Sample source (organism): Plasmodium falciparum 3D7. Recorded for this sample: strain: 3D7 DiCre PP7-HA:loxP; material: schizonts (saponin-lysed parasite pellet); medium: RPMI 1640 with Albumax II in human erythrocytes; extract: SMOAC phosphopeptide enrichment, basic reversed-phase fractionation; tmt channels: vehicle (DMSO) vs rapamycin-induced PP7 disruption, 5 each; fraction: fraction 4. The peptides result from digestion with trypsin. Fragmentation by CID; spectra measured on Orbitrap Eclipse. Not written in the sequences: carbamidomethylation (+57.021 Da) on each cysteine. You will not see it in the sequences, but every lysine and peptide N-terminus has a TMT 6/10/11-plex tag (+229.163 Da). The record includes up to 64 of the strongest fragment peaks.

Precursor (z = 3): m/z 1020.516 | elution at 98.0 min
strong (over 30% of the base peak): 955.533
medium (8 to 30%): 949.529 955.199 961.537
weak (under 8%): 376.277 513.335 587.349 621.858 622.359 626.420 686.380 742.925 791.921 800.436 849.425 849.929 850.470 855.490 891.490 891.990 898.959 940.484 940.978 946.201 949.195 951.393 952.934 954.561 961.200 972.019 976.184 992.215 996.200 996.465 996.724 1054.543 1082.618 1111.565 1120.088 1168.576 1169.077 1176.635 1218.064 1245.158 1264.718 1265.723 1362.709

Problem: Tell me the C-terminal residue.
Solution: That is lysine (K).

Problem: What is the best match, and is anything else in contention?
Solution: NEETKLS[Phospho]EIDVT[Phospho]QVNDIHK (very likely, 95%)

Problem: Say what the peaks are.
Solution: y1 (376.277), y2 (513.335), y3 (626.420), y5 (855.490), y6 (954.561), y7 (1082.618), y9 (1362.709), b6^2 (587.349), b10^2 (849.425), b11^2 (898.959), y9-H3PO4 (1264.718), y17-H3PO4^2 (1245.158), b7-H3PO4^2 (621.858), b8-H3PO4^2 (686.380), b9-H3PO4^2 (742.925), b10-H3PO4^2 (800.436), b12-H3PO4^2 (940.484), b16-H3PO4^2 (1168.576), b7-H3PO4^2 13C (622.359), b10^2 13C (849.929), b12-H3PO4^2 13C (940.978), b16-H3PO4^2 13C (1169.077), y9-H3PO4 13C (1265.723)

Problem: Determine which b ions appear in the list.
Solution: b6, b10 and b11.

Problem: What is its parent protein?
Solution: Telomere repeat-binding zinc finger protein (PF3D7_1209300, Q7KQK4), residues 954 to 972.

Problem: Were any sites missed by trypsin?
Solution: The sequence shows 1: after K5.

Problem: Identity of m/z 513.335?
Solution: For m/z 513.335, the assignment is y2: the last 2 residues (HK), charge 1+.